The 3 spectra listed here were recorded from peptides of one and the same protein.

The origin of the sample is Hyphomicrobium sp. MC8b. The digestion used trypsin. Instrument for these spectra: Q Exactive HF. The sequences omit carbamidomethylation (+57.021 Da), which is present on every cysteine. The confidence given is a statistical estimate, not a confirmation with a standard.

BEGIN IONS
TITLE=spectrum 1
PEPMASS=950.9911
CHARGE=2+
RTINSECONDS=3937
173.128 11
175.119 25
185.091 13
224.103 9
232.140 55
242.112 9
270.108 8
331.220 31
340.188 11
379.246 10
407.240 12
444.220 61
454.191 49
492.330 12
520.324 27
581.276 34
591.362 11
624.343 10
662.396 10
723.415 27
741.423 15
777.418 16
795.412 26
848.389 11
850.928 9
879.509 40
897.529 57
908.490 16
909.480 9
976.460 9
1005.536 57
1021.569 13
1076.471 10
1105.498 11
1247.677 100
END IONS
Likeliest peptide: SLPSGPDPELLTLHPDGR (secure)
Peak identities: 173.128 a2, 175.119 y1, 185.091 int. PS, 224.103 int. PSG-H2O, 232.140 y2, 242.112 int. PSG, 270.108 int. GPD, 340.188 int. PEL, 444.220 y4, 454.191 int. PSGPD, 581.276 y5, 624.343 y11++, 795.412 y7, 850.928 y16++, 908.490 y8, 1021.569 y9, 1247.677 y11
Probably mixed in: VIGHLAADLDPLGLADRR [z=2] - 331.220 y2, 407.240 b4, 520.324 b5, 591.362 b6, 662.396 b7, 777.418 b8, 897.529 y8, 1005.536 b10

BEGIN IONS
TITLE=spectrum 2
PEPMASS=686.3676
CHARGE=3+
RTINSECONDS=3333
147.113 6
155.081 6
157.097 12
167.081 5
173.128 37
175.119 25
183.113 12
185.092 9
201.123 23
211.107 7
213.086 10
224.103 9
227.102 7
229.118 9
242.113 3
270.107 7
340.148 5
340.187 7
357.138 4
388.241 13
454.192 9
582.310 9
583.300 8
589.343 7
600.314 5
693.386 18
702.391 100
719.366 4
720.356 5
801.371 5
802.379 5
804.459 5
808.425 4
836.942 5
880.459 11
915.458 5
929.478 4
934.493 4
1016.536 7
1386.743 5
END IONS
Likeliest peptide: SLPSGPDPELLTLHPDGRR (secure)
Peak identities: 155.081 int. GP, 157.097 int. PS-CO, 167.081 int. PS-H2O, 173.128 a2, 175.119 y1, 183.113 b2-H2O, 185.092 int. PS, 201.123 b2, 213.086 int. PD, 224.103 int. PSG-H2O, 227.102 int. PE, 242.113 int. PSG, 270.107 int. GPD, 340.187 int. PEL, 357.138 int. SGPD, 388.241 y3, 454.192 int. PSGPD, 582.310 y5-H2O, 583.300 y5-NH3, 589.343 y10++, 600.314 y5, 693.386 y12-H2O++, 702.391 y12++, 719.366 y6-H2O, 720.356 y6-NH3, 808.425 y14++, 836.942 y15++, 880.459 y16++, 934.493 y8-NH3, 1386.743 y12-NH3

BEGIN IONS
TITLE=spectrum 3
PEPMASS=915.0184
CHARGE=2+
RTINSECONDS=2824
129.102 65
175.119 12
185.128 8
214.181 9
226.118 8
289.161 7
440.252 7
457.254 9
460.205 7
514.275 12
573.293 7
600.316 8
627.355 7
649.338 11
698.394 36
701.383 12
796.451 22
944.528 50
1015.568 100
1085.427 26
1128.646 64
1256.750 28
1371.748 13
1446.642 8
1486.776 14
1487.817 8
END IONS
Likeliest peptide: ITKDDKIAFVALGPANR (secure)
Peak identities: 175.119 y1, 185.128 int. IA, 226.118 int. GPA, 289.161 y2, 440.252 b4-H2O, 457.254 y4, 460.205 int. TKDD, 514.275 y5, 573.293 b5, 627.355 y6, 698.394 y7, 701.383 b6, 796.451 b7-H2O, 944.528 y9, 1015.568 y10, 1128.646 y11, 1256.750 y12, 1486.776 y14

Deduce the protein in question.
40-residue YVTN family beta-propeller repeat protein (HYPDE_31343, N0B4L4, Hyphomicrobium denitrificans).

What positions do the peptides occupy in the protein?
SLPSGPDPELLTLHPDGR (118-135), SLPSGPDPELLTLHPDGRR (118-136), ITKDDKIAFVALGPANR (264-280).

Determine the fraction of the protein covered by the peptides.
Residues covered: 36; residues in the protein: 351; coverage: 10%.